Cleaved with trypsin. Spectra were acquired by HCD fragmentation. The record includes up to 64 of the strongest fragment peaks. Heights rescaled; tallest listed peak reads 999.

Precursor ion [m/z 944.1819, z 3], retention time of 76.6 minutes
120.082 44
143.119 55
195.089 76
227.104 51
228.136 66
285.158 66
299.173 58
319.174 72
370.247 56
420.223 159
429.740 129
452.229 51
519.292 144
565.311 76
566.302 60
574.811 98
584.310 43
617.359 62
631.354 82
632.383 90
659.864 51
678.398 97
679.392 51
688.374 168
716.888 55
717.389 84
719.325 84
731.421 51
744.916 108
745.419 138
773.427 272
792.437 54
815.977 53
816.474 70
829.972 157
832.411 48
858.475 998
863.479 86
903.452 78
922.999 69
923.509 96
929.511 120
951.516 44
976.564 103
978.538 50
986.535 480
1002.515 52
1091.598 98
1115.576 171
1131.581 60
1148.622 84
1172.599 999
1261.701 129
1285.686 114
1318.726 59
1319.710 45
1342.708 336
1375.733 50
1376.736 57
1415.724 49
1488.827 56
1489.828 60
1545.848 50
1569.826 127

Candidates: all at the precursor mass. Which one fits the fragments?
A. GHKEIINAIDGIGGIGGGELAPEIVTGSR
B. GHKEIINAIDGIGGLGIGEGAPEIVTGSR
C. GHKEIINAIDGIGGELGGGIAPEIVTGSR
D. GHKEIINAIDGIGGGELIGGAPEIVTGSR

Option B. Series b and y, matched ions: 31 for A, 36 for B, 25 for C and 28 for D.

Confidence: 99%
Assigned peaks:
195.09 → b2
227.10 → int. PE
228.14 → int. IN
285.16 → int. GIGG
299.17 → int. INA
319.17 → y3
420.22 → y4
429.74 → y8^2+
452.23 → b4
519.29 → y5
565.31 → b5
566.30 → b11-NH3^2+
574.81 → b11^2+
631.35 → b12^2+
632.38 → y6
659.86 → b13^2+
678.40 → b6
688.37 → b14^2+
744.92 → b15^2+
745.42 → b15^2+ 13C
773.43 → b16^2+
792.44 → b7
829.97 → b17^2+
858.48 → y8
863.48 → b8
923.00 → b19^2+
929.51 → y9
951.52 → b20^2+
976.56 → b9
986.54 → y10
1091.60 → b10
1115.58 → y11
1131.58 → b11-NH3
1148.62 → b11
1172.60 → y12
1261.70 → b12
1285.69 → y13
1318.73 → b13
1319.71 → b28-H2O^2+
1342.71 → y14
1375.73 → b14
1376.74 → b14 13C
1488.83 → b15
1489.83 → b15 13C
1545.85 → b16
1569.83 → y17